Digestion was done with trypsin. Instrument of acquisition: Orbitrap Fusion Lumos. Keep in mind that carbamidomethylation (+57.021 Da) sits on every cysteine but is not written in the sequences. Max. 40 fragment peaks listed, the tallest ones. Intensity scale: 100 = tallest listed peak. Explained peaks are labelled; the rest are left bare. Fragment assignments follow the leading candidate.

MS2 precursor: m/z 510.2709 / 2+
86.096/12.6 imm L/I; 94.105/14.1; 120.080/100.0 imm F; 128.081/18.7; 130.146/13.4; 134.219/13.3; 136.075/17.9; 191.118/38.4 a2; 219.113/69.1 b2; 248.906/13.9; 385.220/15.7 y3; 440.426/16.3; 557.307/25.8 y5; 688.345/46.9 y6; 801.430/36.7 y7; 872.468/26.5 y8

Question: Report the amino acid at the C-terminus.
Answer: K, lysine.

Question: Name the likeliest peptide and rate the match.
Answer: FALMATHTK
Certainty: confident, 99%

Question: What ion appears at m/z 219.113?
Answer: At m/z 219.113: b2, corresponding to the first 2 residues (FA), charge 1+.

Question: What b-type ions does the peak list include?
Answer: b2.